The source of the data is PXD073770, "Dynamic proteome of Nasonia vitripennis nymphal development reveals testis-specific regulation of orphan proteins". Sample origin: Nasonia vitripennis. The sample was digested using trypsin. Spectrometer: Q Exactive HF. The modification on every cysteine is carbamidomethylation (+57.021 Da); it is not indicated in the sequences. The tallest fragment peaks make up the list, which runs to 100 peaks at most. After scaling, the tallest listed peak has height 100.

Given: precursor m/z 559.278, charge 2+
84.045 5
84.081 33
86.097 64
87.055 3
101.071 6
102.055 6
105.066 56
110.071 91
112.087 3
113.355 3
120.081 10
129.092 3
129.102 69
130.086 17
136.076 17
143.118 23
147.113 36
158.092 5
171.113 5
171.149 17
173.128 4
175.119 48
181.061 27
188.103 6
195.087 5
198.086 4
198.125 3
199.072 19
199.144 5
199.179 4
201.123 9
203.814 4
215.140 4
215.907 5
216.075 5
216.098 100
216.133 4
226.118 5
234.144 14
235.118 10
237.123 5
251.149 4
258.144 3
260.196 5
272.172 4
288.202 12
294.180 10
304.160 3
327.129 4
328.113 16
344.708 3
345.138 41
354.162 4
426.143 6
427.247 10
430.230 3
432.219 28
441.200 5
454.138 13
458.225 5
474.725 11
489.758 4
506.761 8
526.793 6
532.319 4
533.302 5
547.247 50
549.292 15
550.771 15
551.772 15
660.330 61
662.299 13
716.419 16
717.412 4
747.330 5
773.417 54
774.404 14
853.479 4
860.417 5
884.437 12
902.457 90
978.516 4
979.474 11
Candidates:
  SQELIDQER	99%
Formula: C45H76N14O19 | Matched intensity: 48% | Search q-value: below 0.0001 | Source protein: Cytochrome b-c1 complex subunit Rieske, mitochondrial (100115558, A0A7M7QD55) | Protein positions: 145-153
Peak identities:
y1: 175.119
y2: 304.160
y3: 432.219
y4: 547.247
y5: 660.330
y6: 773.417
y7: 902.457
b2: 216.098
b3: 345.138
b4: 458.225
y1-NH3: 158.092
y7-H2O: 884.437
y8-H2O++: 506.761
b2-H2O: 198.086
b2-NH3: 199.072
b3-H2O: 327.129
b3-NH3: 328.113
b4-NH3: 441.200
a2: 188.103
a4: 430.230
parent-NH3++: 550.771
E-H2O immonium: 84.045
L/I immonium: 86.097
Q immonium: 101.071
E immonium: 102.055
R-NH3 immonium: 112.087